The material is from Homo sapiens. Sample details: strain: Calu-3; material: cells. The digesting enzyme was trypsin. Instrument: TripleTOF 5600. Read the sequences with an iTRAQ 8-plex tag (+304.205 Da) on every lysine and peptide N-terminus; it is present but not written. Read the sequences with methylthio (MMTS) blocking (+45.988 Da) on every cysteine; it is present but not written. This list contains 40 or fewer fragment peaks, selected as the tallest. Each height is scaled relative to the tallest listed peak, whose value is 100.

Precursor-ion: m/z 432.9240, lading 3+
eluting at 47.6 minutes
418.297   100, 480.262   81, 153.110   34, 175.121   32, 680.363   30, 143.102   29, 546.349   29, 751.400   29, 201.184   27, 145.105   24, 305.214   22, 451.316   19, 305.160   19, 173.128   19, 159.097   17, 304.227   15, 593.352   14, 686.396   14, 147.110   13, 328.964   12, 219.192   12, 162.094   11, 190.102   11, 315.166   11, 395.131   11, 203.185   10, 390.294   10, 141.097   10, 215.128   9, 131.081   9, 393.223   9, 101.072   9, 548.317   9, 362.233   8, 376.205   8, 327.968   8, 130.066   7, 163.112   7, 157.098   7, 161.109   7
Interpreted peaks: 418.297 b1, 480.262 y4, 175.121 y1, 680.363 y6, 546.349 b2, 751.400 y7, 305.214 intact tag, 305.160 y2-17, 593.352 y5, 390.294 a1, 393.223 y3, 376.205 y7^2
First choice: LQASISAFR
Confidence in the match: almost certain, 99%
Calculated monoisotopic mass: 1295.7504 Da
Share of listed intensity explained: 50%
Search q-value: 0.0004
From protein: Inverted formin-2 (INF2, Q27J81)
Protein positions: 869-877
Species: Homo sapiens
Measured neutral mass: 1295.750 Da
Residues the ladder does not order: A7-F8